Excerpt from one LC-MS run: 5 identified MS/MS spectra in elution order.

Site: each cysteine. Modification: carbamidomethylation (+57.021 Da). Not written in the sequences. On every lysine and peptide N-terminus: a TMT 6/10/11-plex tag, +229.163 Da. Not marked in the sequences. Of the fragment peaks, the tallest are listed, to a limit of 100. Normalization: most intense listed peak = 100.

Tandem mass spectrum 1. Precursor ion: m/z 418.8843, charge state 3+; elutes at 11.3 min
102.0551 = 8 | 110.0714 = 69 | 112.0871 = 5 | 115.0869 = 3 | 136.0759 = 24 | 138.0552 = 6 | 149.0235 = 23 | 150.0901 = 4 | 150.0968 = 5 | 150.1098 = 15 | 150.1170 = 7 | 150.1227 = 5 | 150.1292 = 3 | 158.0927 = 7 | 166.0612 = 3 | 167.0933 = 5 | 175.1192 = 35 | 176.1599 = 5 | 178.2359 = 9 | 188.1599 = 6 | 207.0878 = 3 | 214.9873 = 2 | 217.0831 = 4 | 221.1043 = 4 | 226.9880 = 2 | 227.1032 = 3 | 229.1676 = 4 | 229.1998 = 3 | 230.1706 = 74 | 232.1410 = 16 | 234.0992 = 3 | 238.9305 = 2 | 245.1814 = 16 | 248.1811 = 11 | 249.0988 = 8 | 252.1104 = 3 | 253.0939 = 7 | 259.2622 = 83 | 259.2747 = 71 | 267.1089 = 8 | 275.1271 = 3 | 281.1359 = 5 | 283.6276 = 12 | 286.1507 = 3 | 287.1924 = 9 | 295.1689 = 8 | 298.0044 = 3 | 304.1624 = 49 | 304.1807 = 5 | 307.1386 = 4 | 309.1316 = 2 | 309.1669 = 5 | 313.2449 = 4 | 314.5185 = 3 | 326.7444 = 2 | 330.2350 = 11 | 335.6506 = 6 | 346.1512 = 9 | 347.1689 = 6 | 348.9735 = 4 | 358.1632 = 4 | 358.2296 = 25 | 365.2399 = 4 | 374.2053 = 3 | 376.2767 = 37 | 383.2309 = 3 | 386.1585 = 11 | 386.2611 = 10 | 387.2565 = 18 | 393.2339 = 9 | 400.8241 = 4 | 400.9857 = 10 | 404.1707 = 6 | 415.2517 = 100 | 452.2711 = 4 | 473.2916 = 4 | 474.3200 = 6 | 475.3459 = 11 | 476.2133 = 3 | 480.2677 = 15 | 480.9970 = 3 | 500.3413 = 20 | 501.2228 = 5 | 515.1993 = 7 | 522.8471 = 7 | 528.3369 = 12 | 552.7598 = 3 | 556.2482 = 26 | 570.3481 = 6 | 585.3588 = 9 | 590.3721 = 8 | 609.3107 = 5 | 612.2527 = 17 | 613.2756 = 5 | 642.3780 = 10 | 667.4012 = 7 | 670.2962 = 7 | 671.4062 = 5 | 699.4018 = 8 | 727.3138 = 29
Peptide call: GAGLGGGHDER - almost certain, 99%
Mods: only the fixed ones; Calculated mass: 1253.6316 Da; Precursor error: -0.4 ppm; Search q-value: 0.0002; Species: Bacillus subtilis; Order taken from the database: H8-D9
Annotation:
  415.2517 b3
  230.1706 whole tag
  110.0714 immonium H
  304.1624 y2
  175.1192 y1
  727.3138 y7
  556.2482 y4
  358.2296 b2
  500.3413 a4
  387.2565 a3
  528.3369 b4
  330.2350 a2
  642.3780 b6
  287.1924 b1
  585.3588 b5
  699.4018 b7
  102.0551 immonium E
  158.0927 y1-NH3
  670.2962 y6
  335.6506 y6^2+
  112.0871 immonium R-NH3
  671.4062 a7
  613.2756 y5
  307.1386 y5^2+
  252.1104 internal GGH
  286.1507 y2-H2O
  309.1316 internal GGGH

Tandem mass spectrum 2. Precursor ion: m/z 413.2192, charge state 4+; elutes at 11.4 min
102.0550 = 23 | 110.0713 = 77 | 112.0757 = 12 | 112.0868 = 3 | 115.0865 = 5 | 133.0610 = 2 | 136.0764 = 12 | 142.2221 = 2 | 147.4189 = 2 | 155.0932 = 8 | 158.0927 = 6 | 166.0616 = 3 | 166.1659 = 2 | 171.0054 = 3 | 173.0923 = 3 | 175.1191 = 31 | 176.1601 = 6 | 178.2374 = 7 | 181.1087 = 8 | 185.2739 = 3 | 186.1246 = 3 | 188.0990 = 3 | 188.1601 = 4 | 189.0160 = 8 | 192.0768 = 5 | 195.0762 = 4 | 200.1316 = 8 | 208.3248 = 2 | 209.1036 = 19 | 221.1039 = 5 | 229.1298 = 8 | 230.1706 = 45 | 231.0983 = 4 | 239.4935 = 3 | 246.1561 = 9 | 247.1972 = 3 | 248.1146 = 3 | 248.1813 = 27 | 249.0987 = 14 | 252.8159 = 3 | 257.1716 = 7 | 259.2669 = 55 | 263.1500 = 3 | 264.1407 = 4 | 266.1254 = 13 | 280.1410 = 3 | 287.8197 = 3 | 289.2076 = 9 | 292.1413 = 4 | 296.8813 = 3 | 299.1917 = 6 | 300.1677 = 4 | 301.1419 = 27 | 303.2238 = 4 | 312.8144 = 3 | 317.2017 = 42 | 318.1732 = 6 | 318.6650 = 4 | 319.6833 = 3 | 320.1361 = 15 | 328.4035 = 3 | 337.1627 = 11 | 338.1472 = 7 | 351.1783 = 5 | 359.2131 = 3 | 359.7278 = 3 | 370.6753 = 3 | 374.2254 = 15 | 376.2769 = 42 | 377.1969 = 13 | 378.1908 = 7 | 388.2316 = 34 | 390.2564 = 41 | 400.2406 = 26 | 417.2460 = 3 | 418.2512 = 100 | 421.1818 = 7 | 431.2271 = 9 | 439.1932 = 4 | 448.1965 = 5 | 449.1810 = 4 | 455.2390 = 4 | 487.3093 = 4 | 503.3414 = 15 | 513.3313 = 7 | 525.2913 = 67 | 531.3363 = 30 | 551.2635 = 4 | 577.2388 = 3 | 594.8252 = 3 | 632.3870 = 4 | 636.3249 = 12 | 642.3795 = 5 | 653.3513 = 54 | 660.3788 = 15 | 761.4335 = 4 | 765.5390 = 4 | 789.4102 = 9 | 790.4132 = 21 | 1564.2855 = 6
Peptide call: STLEEAHQHAAAR - almost certain, 99%
Mods: only the fixed ones; Calculated mass: 1648.8484 Da; Precursor error: -0.4 ppm; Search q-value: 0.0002; Species: Bacillus subtilis; Order taken from the database: none
Annotation:
  418.2512 b2
  110.0713 immonium H
  525.2913 y5
  653.3513 y6
  230.1706 whole tag
  317.2017 b1
  390.2564 a2
  388.2316 y4
  175.1191 y1
  531.3363 b3
  400.2406 b2-H2O
  102.0550 immonium E
  790.4132 y7
  209.1036 internal AH
  660.3788 b4
  320.1361 internal EAH-H2O
  503.3414 a3
  266.1254 internal HQ
  636.3249 y6-NH3
  337.1627 internal AHQ
  289.2076 a1
  431.2271 y8^2+
  789.4102 b5
  246.1561 y2
  229.1298 y2-NH3
  181.1087 internal AH-CO
  338.1472 internal EAH
  513.3313 b3-H2O
  158.0927 y1-NH3
  351.1783 internal HAAA
  632.3870 a4
  551.2635 y10-H2O^2+
  318.6650 y6-NH3^2+
  300.1677 y3-NH3
  264.1407 y7^3+
  280.1410 internal HAA
  263.1500 y5^2+
  287.8197 y8^3+
  112.0868 immonium R-NH3

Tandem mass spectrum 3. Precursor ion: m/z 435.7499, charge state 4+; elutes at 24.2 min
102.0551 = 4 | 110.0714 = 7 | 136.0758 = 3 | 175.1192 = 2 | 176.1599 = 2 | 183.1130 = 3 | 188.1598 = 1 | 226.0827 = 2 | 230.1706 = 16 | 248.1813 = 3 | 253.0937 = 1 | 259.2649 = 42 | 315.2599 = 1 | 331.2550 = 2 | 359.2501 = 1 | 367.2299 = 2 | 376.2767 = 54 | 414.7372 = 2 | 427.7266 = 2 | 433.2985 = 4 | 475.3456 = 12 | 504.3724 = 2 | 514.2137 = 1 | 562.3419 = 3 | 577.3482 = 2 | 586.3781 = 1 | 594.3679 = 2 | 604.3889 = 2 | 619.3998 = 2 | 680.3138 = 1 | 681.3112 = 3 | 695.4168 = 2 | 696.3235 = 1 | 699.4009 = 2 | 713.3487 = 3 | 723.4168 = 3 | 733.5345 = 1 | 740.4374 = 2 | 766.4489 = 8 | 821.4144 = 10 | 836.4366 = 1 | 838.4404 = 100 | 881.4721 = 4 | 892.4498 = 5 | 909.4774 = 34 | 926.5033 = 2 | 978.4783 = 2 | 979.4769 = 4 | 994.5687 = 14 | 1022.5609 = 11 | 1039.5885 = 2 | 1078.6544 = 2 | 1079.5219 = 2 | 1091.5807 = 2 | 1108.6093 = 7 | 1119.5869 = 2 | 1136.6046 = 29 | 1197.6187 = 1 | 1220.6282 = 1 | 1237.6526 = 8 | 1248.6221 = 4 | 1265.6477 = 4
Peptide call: HAREDAINEVK - almost certain, 99%
Mods: only the fixed ones; Calculated mass: 1738.9732 Da; Precursor error: -1.5 ppm; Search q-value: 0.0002; Species: Bacillus subtilis; Order taken from the database: A2-R3
Annotation:
  838.4404 b5
  376.2767 y1
  909.4774 b6
  1136.6046 b8
  230.1706 whole tag
  994.5687 a7
  475.3456 y2
  1022.5609 b7
  821.4144 b5-NH3
  1237.6526 a9
  110.0714 immonium H
  1108.6093 a8
  892.4498 b6-NH3
  102.0551 immonium E
  1248.6221 b9-NH3
  1265.6477 b9
  723.4168 b4
  604.3889 y3
  367.2299 b1
  577.3482 b3-NH3
  594.3679 b3
  1119.5869 b8-NH3
  695.4168 a4
  586.3781 y3-H2O
  359.2501 y1-NH3

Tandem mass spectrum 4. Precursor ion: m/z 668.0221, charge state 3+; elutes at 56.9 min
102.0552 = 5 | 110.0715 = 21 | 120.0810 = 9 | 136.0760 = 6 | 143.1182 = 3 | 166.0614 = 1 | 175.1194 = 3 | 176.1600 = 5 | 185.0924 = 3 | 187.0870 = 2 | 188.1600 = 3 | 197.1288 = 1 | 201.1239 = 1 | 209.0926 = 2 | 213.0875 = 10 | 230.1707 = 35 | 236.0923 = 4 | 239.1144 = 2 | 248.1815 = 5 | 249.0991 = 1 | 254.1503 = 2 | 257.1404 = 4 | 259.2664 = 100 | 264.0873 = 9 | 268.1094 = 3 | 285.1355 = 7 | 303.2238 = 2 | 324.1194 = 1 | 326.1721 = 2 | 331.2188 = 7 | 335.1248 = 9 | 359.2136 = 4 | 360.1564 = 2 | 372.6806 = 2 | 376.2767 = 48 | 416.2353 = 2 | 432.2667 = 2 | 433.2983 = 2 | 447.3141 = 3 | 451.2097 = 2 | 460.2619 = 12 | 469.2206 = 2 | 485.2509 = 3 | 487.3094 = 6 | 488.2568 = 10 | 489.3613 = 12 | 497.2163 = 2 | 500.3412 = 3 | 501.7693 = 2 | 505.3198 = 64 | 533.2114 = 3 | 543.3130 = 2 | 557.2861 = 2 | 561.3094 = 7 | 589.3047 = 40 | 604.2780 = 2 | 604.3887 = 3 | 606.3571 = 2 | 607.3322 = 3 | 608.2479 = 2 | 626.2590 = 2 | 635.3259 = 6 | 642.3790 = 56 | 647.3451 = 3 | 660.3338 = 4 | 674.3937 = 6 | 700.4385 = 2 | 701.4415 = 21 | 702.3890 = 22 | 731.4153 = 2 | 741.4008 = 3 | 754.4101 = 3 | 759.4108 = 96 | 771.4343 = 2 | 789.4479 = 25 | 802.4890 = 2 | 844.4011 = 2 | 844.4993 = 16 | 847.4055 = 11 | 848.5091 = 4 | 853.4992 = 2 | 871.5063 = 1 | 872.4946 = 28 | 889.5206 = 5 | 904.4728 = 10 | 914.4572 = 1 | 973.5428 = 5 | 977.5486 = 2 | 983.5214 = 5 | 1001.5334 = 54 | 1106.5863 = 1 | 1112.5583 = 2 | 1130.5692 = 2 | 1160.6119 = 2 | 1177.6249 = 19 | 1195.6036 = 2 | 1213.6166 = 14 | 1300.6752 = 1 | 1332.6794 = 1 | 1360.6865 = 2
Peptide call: TEELGIEPDFHEK - almost certain, 99%
Mods: only the fixed ones; Calculated mass: 2001.0461 Da; Precursor error: -0.8 ppm; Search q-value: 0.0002; Species: Bacillus subtilis; Order taken from the database: none
Annotation:
  759.4108 b5
  505.3198 y2
  642.3790 y3
  1001.5334 b7
  376.2767 y1
  589.3047 b3
  230.1707 whole tag
  872.4946 b6
  789.4479 y4
  702.3890 b4
  110.0715 immonium H
  844.4993 a6
  1213.6166 b9
  460.2619 b2
  213.0875 internal PD
  904.4728 y5
  120.0810 immonium F
  561.3094 a3
  285.1355 internal FH
  331.2188 b1
  674.3937 a4
  487.3094 y2-H2O
  983.5214 b7-H2O
  973.5428 a7
  102.0552 immonium E
  257.1404 internal FH-CO
  741.4008 b5-H2O
  185.0924 internal PD-CO
  1195.6036 b9-H2O
  497.2163 internal PDFH
  1360.6865 b10
  731.4153 a5
  432.2667 a2
  360.1564 internal PDF
  303.2238 a1
  626.2590 internal PDFHE
  1130.5692 y7
  771.4343 y4-H2O
  1112.5583 y7-H2O
  1300.6752 y9

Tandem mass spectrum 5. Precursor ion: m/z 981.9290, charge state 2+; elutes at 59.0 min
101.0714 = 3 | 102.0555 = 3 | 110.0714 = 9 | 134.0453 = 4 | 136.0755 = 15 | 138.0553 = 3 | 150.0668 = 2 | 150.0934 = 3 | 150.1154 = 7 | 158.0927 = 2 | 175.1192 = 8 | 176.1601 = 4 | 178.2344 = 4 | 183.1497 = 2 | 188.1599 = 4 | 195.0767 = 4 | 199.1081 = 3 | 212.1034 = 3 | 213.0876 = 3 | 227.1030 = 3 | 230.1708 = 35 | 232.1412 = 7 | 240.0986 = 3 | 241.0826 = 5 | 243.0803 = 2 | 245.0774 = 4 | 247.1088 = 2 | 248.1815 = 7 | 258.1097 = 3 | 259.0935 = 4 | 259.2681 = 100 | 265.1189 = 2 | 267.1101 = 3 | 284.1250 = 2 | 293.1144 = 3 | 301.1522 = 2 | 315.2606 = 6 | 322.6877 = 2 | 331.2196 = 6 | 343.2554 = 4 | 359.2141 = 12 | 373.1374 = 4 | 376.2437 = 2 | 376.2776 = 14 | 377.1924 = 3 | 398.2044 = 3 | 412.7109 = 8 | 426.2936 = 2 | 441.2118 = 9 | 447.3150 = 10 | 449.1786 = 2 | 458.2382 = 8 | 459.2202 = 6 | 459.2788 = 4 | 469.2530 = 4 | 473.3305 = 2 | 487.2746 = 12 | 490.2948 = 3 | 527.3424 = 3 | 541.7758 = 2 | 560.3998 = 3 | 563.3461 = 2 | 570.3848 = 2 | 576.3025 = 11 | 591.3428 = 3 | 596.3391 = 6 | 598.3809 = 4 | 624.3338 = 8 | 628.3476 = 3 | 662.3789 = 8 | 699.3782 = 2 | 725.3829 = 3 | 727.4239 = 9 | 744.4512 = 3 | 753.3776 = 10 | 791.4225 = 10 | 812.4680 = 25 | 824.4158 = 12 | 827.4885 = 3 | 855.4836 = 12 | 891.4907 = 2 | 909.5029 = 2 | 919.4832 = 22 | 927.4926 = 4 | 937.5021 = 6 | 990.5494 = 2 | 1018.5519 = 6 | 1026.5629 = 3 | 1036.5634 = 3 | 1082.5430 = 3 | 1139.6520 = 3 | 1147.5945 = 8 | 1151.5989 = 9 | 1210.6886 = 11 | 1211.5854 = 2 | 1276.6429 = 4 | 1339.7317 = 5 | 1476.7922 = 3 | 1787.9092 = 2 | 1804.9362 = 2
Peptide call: LM[+15.9949]TAEQYEEMTQED - highly likely, 90%
Mods: oxidation on M2; Calculated mass: 1961.8437 Da; Precursor error: -0.1 ppm; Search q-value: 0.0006; Species: Bacillus subtilis; Order taken from the database: E9-E13
Annotation:
  230.1708 whole tag
  919.4832 b6
  136.0755 immonium Y
  855.4836 b6-CH4SO
  791.4225 b5
  727.4239 b5-CH4SO
  662.3789 b4
  1147.5945 b8-CH4SO
  1018.5519 b7-CH4SO
  315.2606 a1
  598.3809 b4-CH4SO
  134.0453 y1
  343.2554 b1
  373.1374 y3-H2O
  245.0774 y2-H2O
  1276.6429 b9-CH4SO
  591.3428 b3
  490.2948 b2
  102.0555 immonium E
  527.3424 b3-CH4SO
  1082.5430 b7
  101.0714 immonium Q
  563.3461 a3
  891.4907 a6
  426.2936 b2-CH4SO
  1211.5854 b8

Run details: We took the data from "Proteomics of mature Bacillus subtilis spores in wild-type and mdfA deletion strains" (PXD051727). Origin (species): Bacillus subtilis PY79. Recorded for this sample: strain: PY79; material: mature spores; extract: high pH reversed-phase peptide fraction; fraction: 1. The enzyme used for digestion was trypsin. Mass spectrometer used: Orbitrap Fusion.